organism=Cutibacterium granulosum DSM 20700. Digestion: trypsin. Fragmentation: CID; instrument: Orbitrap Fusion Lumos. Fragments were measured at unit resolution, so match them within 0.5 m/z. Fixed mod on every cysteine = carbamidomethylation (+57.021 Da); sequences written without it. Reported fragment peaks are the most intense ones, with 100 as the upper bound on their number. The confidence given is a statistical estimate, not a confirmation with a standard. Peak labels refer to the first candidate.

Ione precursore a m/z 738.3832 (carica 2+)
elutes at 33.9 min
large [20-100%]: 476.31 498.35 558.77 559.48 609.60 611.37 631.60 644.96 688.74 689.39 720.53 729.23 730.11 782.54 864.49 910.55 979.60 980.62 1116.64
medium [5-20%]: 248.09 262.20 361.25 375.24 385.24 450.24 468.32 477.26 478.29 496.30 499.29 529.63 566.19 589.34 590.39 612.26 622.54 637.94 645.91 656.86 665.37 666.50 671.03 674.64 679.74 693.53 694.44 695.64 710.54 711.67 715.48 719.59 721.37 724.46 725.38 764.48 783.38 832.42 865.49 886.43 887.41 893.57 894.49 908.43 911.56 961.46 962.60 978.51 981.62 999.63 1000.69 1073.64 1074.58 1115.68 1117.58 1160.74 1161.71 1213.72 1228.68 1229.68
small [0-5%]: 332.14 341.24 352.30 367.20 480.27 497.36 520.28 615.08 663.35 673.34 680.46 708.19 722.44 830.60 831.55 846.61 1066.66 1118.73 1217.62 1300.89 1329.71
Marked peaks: y_2 at 262.20, y_3 at 375.24, y_4 at 476.31, y_5 at 589.34, y_7 at 864.49, y_8 at 979.60, y_9 at 1116.64, y_9^2+ at 558.77, y_10 at 1217.62, y_10^2+ at 609.60, y_11^2+ at 644.96, y_12^2+ at 688.74, b_5 at 496.30, b_6 at 611.37, b_8 at 886.43, b_9 at 999.63, b_11 at 1213.72, y_7-H2O at 846.61, b_4-H2O at 341.24, b_5-H2O at 478.29, a_5 at 468.32, parent-H2O^2+ at 729.23, y_4 isotope at 477.26, b_5 isotope at 497.36, y_5 isotope at 590.39, b_6 isotope at 612.26, y_8 isotope at 980.62, b_9 isotope at 1000.69, y_9 isotope at 1117.58
Top candidate: VSATHDQFLTISR isolated at M+1 (prob. 0.90)
Calculated mass: 1473.7576 Da; Bond coverage: 10 of 12; Neutral mass: 1474.752 Da (M+1 peak); Order not shown by the fragments: Q7-F8, S12-R13